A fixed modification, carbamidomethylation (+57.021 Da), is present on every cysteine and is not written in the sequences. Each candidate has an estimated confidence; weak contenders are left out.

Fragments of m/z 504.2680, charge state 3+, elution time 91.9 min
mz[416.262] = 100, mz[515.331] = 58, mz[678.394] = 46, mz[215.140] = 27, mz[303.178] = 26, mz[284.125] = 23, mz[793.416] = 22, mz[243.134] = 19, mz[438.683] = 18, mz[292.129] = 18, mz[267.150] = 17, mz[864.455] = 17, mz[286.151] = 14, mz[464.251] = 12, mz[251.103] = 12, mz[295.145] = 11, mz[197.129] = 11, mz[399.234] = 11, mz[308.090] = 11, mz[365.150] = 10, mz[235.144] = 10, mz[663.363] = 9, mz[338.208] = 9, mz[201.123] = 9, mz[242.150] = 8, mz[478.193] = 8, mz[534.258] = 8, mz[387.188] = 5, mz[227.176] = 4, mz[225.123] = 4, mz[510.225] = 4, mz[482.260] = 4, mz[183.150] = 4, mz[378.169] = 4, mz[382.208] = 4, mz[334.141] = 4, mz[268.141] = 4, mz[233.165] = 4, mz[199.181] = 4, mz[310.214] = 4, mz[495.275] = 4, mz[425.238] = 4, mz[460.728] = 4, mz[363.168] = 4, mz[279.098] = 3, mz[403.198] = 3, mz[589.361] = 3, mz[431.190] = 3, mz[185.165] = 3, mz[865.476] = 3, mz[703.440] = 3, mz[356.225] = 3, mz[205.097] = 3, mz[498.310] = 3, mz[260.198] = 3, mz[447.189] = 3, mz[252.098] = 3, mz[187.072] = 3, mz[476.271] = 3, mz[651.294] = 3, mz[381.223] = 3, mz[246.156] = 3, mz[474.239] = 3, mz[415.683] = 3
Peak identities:
416.262,y3
515.331,y4
678.394,y5
215.140,a2
303.178,y2
793.416,y6
243.134,b2
292.129,internal-SGF
864.455,y7
286.151,y2-NH3
251.103,internal-DY-CO
399.234,y3-NH3
338.208,b3-H2O
201.123,internal-IS
242.150,internal-LQ
227.176,internal-LI
225.123,b2-H2O
482.260,b5-H2O
378.169,internal-DYV
334.141,internal-FAD
199.181,internal-LI-CO
425.238,b4-H2O
363.168,internal-SGFA
279.098,internal-DY
205.097,internal-GF
187.072,internal-AD
Likeliest peptide: ELISGFADYVLQR
Confidence in the match: high, 99%
Calculated monoisotopic mass: 1509.7827 Da
Mass error: -0.4 ppm
Share of listed intensity explained: 65%
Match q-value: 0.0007
Observed mass: 1509.782 Da

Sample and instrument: Conditions of this sample: organism: Escherichia coli prey with Bdellovibrio bacteriovorus predator; strain: B. bacteriovorus HD100 Δbd0875 on E. coli S17-1; material: empty bdelloplasts enriched by Percoll gradient; genotype: predator deletion of bd0875 (MIDAS adhesin). For digestion, trypsin was used. Note that the data were acquired on Q Exactive with HCD fragmentation.